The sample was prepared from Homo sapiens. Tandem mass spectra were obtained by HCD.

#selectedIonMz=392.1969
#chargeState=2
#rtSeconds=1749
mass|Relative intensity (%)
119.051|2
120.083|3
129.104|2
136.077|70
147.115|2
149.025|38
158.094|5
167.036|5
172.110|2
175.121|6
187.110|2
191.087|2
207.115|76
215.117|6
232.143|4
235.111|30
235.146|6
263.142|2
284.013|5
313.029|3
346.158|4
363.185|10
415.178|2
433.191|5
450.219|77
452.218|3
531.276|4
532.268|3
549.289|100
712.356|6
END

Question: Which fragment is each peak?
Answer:
* 175.121 = y1 +R
* 232.143 = y2 +G
* 363.185 = y3 +M
* 450.219 = y4 +S
* 549.289 = y5 +V
* 712.356 = y6 +Y
* 235.111 = b2 +AY
* 158.094 = y1-NH3
* 215.117 = y2-NH3
* 346.158 = y3-NH3
* 433.191 = y4-NH3
* 531.276 = y5-H2O
* 207.115 = a2
* 187.110 = int. VS
* 235.146 = int. YV-CO
* 263.142 = int. YV
* 136.077 = immonium Y

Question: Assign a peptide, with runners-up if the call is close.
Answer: AYVSMGR, 99%

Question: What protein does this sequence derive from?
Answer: G-protein-signaling modulator 1 (GPSM1, Q86YR5), residues 338 to 344.